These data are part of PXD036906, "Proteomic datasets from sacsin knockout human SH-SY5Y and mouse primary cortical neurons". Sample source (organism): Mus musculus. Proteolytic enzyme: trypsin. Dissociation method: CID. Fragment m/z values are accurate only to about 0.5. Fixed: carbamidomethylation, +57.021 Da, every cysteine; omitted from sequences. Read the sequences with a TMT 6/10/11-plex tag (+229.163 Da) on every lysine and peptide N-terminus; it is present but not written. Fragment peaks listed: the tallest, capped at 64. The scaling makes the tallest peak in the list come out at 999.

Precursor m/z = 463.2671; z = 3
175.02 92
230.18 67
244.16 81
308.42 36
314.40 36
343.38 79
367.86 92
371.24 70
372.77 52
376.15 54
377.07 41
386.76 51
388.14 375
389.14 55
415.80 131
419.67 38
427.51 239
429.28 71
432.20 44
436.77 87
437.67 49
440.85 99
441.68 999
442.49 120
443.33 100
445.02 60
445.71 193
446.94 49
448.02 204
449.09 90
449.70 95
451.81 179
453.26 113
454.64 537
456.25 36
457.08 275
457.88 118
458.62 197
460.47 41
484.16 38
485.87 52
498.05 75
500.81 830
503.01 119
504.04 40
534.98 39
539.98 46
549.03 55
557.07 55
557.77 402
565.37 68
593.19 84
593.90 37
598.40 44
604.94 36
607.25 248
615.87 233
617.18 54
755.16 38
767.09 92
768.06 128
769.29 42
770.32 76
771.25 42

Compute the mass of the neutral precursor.
The expression (m/z − 1.00728) × 3 evaluates to 1386.779 Da.

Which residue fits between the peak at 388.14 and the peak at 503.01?
The residue matching the gap of 114.87 is aspartate (D), residue mass 115.03.

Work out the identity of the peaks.
175.02  y1
386.76  b5++
388.14  y3
389.14  y3 isotope
500.81  b7++
503.01  y4
504.04  y4 isotope
557.77  b8++
607.25  b9++

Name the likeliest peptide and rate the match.
RELGSLDNVR
Estimated probability: 0.99

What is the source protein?
Biliverdin reductase A (Blvra, Q9CY64), residues 45 to 54.